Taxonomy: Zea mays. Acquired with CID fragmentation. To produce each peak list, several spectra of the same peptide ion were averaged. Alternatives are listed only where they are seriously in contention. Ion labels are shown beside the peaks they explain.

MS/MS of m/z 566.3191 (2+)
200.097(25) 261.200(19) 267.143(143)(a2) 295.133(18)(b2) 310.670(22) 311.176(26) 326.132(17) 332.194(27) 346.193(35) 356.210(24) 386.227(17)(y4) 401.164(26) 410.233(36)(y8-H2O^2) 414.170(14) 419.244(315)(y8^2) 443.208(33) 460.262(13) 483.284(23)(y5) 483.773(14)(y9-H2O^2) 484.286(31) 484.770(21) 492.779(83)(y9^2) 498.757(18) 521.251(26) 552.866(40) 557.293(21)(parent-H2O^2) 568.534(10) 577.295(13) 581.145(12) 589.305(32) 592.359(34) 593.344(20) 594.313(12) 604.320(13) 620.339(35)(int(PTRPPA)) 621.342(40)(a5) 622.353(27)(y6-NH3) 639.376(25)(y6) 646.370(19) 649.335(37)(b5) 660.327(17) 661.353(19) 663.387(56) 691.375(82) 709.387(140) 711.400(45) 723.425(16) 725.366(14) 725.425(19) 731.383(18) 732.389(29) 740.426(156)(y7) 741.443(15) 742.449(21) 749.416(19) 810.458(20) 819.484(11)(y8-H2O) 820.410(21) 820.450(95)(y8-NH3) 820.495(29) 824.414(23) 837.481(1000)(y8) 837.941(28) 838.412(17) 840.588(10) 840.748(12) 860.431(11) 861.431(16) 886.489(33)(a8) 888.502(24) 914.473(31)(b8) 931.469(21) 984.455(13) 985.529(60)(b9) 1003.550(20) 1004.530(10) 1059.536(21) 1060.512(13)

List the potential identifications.
1. FFPTRPPAAK 99%